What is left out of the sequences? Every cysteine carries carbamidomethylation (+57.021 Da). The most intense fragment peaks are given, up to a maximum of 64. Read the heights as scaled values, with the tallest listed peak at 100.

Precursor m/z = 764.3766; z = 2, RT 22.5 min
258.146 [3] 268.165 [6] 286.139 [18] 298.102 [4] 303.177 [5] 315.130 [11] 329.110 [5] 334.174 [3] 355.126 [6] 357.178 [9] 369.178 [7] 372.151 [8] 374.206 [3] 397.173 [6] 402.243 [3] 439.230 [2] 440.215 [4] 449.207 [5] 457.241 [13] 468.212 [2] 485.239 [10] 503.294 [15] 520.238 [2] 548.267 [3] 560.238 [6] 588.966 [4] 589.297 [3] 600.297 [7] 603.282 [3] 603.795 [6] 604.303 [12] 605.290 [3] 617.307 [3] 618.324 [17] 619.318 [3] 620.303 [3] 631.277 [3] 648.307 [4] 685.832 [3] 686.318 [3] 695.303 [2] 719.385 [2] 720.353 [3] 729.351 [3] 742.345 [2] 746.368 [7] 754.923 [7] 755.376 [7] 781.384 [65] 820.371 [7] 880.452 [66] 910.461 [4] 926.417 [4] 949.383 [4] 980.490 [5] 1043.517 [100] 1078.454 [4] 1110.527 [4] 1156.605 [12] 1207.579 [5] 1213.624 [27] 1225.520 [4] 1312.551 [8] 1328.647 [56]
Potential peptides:
  AQDGLYVYDTVQR | 99%
PTMs: none
Elemental formula: C67H102N18O23
Explained intensity: 71%
Species: Myxococcus xanthus
Precursor neutral mass: 1526.739 Da
Residues the ladder does not order: A1-Q2, Q12-R13
Assignments: 1043.517: y8; 880.452: y7; 781.384: y6; 1328.647: y11; 1213.624: y10; 286.139: int DGL; 618.324: y5; 503.294: y4; 457.241: a5; 1156.605: y9; 315.130: b3; 485.239: b5; 372.151: b4; 755.376: precursor-H2O(2+); 355.126: b4-NH3; 449.207: int DGLY; 303.177: y2; 298.102: b3-NH3; 334.174: int GLY; 402.243: y3; 631.277: b6-NH3; 729.351: b7-H2O; 468.212: b5-NH3

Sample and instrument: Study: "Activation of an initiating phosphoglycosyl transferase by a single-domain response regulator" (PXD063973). This one is from Myxococcus xanthus DK 1622. Cells grown exponentially in 1% CTT broth; whole-cell SLS lysis, trypsin digest and DIA, or biotin labelling, streptavidin pull-down and on-bead digest with DDA; nanoLC C18, Orbitrap Exploris 480, HCD. Proteolysis: trypsin. Run on Orbitrap Exploris 480, fragmented with HCD.